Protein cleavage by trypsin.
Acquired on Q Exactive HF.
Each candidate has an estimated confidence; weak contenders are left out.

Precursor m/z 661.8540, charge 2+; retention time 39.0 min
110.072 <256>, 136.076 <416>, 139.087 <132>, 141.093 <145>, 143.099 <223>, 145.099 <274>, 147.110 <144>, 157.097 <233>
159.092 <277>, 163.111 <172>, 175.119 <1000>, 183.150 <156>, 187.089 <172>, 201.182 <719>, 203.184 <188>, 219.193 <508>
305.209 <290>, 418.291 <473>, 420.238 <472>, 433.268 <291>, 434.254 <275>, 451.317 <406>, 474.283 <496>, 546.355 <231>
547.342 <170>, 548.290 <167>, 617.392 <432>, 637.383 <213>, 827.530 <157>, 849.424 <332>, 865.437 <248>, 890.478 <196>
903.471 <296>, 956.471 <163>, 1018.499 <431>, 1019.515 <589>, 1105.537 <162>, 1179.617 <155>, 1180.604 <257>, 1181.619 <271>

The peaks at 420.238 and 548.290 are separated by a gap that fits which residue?
The difference is 128.052, which corresponds to glutamine (Q), residue mass 128.059.

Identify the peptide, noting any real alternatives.
[iTRAQ8plex]-DQVSDLWR
Conf.: 0.95

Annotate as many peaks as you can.
175.12 [y1]; 474.28 [y3]; 420.24 [b1]; 849.42 [b5]; 903.47 [y7]; 159.09 [imm W]; 548.29 [b2]